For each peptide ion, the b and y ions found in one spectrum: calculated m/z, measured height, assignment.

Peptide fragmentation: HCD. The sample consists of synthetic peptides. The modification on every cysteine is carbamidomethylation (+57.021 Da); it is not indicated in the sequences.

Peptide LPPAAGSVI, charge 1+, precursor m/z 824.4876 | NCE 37
211.144 596 b2
231.170 29 y2
308.197 232 b3
379.234 191 b4
450.271 157 b5
507.293 75 b6
594.325 56 b7
614.351 252 y7
693.393 193 b8
711.404 999 y8

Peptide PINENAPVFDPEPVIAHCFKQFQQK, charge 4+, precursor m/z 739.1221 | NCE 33
147.113 45 y1
211.144 68 b2
275.171 65 y2
325.187 93 b3
403.230 40 y3
454.230 137 b4
477.264 17 y7++
544.289 225 y13+++
550.298 77 y4
557.279 28 y8++
568.273 151 b5
619.654 90 y15+++
625.809 69 y9++
639.310 703 b6
661.327 113 y10++
678.357 75 y5
717.869 184 y11++
736.362 52 b7
767.403 85 y12++
772.393 30 y19+++
806.452 46 y6
815.930 999 y13++
835.431 189 b8
880.451 69 y14++
920.965 111 b17++
928.977 543 y15++
936.458 17 b24+++
953.520 68 y7
982.499 25 b9
986.491 102 y16++
1060.025 70 y17++
1097.526 95 b10
1113.551 65 y8
1158.086 17 y19++
1250.610 69 y9
1250.626 69 y21++
1321.647 74 y10
1323.622 26 b12
1434.731 27 y11
1630.852 21 y13

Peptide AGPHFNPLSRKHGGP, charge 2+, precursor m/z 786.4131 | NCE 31
226.119 225 b3
363.178 449 b4
367.172 613 y4
510.246 605 b5
624.289 582 b6
671.860 432 b12++
722.384 614 y13++
728.881 235 b14++
738.401 511 y7
750.895 241 y14++
948.537 999 y9
1062.580 719 y10
1205.654 373 b11
1209.649 597 y11

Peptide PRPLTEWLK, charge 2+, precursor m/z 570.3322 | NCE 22
147.113 999 y1
254.161 443 b2
260.197 341 y2
446.276 174 y3
497.279 257 b8++
694.388 390 b6
880.468 378 b7
886.503 540 y7
993.552 578 b8